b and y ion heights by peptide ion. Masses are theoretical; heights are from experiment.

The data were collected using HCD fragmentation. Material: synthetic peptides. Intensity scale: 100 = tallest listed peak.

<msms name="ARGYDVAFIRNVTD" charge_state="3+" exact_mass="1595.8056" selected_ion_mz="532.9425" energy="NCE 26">
<mass_to_charge>134.04 235.09 282.13 331.67 367.19 432.73 440.72 448.23 563.26 575.31 604.30 632.33 662.33 681.87 717.39 732.39 733.36 864.46 880.43 935.49</mass_to_charge>
<rel_int>32 35 2 8 11 7 3 4 34 8 21 43 56 100 26 70 57 47 14 11</rel_int>
<label>"y1" "y2" "b5²⁺" "b6²⁺" "b7²⁺" "y7²⁺" "b8²⁺" "b4" "b5" "b10²⁺" "y5" "b11²⁺" "b6" "b12²⁺" "y6" "b13²⁺" "b7" "y7" "b8" "y8"</label>
</msms>

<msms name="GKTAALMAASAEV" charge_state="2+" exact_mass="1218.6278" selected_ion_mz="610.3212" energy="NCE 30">
<mass_to_charge>118.09 186.12 247.13 287.17 318.17 358.21 372.71 405.20 408.23 429.25 451.74 487.26 547.27 551.78 673.37 744.41 815.44 902.48 973.51 1102.56</mass_to_charge>
<rel_int>95 30 65 10 25 12 15 25 15 40 18 15 15 27 75 60 77 70 100 80</rel_int>
<label>"y1" "b2" "y2" "b3" "y3" "b4" "b8²⁺" "y4" "b9²⁺" "b5" "b10²⁺" "b11²⁺" "y6" "b12²⁺" "b7" "b8" "b9" "b10" "b11" "b12"</label>
</msms>

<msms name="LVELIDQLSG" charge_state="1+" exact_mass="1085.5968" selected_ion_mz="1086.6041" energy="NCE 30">
<mass_to_charge>163.07 213.16 276.16 342.20 404.21 455.29 568.37 683.40 811.46 924.54</mass_to_charge>
<rel_int>2 30 3 100 2 77 19 10 17 7</rel_int>
<label>"y2" "b2" "y3" "b3" "y4" "b4" "b5" "b6" "b7" "b8"</label>
</msms>

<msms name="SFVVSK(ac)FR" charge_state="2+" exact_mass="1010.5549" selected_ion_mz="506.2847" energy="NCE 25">
<mass_to_charge>175.12 235.11 290.17 322.19 334.18 339.70 389.23 433.24 462.77 492.29 520.28 579.32 678.39 777.46</mass_to_charge>
<rel_int>3 75 1 7 44 3 13 6 1 10 1 75 100 74</rel_int>
<label>"y1" "b2" "y4²⁺" "y2" "b3" "y5²⁺" "y6²⁺" "b4" "y7²⁺" "y3" "b5" "y4" "y5" "y6"</label>
</msms>

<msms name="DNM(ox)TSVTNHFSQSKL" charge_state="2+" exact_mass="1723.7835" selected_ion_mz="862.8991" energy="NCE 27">
<mass_to_charge>230.08 260.20 347.23 377.11 475.29 478.16 562.32 674.85 709.39 733.30 748.36 797.35 805.39 846.45 960.49 1016.41 1061.54 1160.61 1163.48 1247.64 1250.51 1348.69 1378.57</mass_to_charge>
<rel_int>40 44 45 73 16 32 57 12 48 7 36 28 77 49 42 18 100 37 26 52 11 30 9</rel_int>
<label>"b2" "y2" "y3" "b3" "y4" "b4" "y5" "y12²⁺" "y6" "b13²⁺" "y13²⁺" "b14²⁺" "y14²⁺" "y7" "y8" "b9" "y9" "y10" "b10" "y11" "b11" "y12" "b12"</label>
</msms>

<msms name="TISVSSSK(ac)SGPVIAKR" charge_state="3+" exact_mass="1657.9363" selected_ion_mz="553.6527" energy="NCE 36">
<mass_to_charge>175.12 215.14 302.17 303.21 342.23 370.74 374.25 414.26 487.34 499.31 542.83 586.34 629.86 679.39 683.46 722.91 740.48 779.45 827.51 997.62 1084.65 1171.68 1258.71</mass_to_charge>
<rel_int>21 33 7 7 2 4 28 2 16 12 20 22 61 10 31 52 61 1 100 22 22 12 25</rel_int>
<label>"y1" "b2" "b3" "y2" "y6²⁺" "y7²⁺" "y3" "y8²⁺" "y4" "y9²⁺" "y10²⁺" "y11²⁺" "y12²⁺" "y13²⁺" "y6" "y14²⁺" "y7" "y15²⁺" "y8" "y9" "y10" "y11" "y12"</label>
</msms>

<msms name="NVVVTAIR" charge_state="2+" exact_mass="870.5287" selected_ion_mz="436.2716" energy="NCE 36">
<mass_to_charge>175.12 214.12 288.20 313.19 359.24 460.29 559.36 658.42 757.49</mass_to_charge>
<rel_int>26 31 4 8 8 34 60 100 1</rel_int>
<label>"y1" "b2" "y2" "b3" "y3" "y4" "y5" "y6" "y7"</label>
</msms>

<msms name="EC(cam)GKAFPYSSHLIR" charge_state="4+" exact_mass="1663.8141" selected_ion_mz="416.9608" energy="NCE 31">
<mass_to_charge>175.12 269.68 288.20 290.08 313.19 324.85 356.71 401.29 438.24 459.25 475.20 486.77 512.60 538.35 546.23 560.30 625.38 712.41 875.47 972.53</mass_to_charge>
<rel_int>23 21 18 1 17 41 36 33 52 3 2 83 5 21 2 7 33 100 57 9</rel_int>
<label>"y1" "y4²⁺" "y2" "b2" "y5²⁺" "y8³⁺" "y6²⁺" "y3" "y7²⁺" "y12³⁺" "b4" "y8²⁺" "y13³⁺" "y4" "b5" "y9²⁺" "y5" "y6" "y7" "y8"</label>
</msms>

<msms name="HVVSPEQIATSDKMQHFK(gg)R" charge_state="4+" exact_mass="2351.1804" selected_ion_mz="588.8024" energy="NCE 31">
<mass_to_charge>175.12 237.13 325.17 336.20 389.20 417.26 423.24 445.74 480.75 531.78 544.79 564.33 602.31 645.82 649.33 696.35 696.86 701.38 731.86 777.39 788.41 826.41 829.44 960.48</mass_to_charge>
<rel_int>23 24 15 15 13 12 60 5 5 11 20 18 17 36 34 64 38 25 100 53 38 6 21 17</rel_int>
<label>"y1" "b2" "b6²⁺" "b3" "b7²⁺" "y2" "b4" "b8²⁺" "y6²⁺" "b10²⁺" "y7²⁺" "y3" "y8²⁺" "y9²⁺" "b6" "y10²⁺" "b13²⁺" "y4" "y11²⁺" "b7" "y12²⁺" "b15²⁺" "y5" "y6"</label>
</msms>

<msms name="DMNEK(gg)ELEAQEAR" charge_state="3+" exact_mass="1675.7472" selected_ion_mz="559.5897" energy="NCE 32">
<mass_to_charge>175.12 246.16 247.07 252.13 287.65 361.12 375.20 473.24 490.16 503.26 552.24 574.29 594.30 658.83 703.34 715.85 732.30 816.42 861.34 945.46 974.42 1187.60</mass_to_charge>
<rel_int>13 30 16 2 3 8 32 1 8 49 1 100 12 4 72 5 3 30 11 23 3 4</rel_int>
<label>"y1" "y2" "b2" "y4²⁺" "y5²⁺" "b3" "y3" "y8²⁺" "b4" "y4" "b8²⁺" "y5" "y9²⁺" "y10²⁺" "y6" "y11²⁺" "b5" "y7" "b6" "y8" "b7" "y9"</label>
</msms>

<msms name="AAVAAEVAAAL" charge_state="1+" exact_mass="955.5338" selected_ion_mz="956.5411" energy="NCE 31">
<mass_to_charge>143.08 203.14 242.15 313.19 384.22 513.27 612.34 683.37 754.41 825.45</mass_to_charge>
<rel_int>5 2 24 38 39 100 46 50 28 4</rel_int>
<label>"b2" "y2" "b3" "b4" "b5" "b6" "b7" "b8" "b9" "b10"</label>
</msms>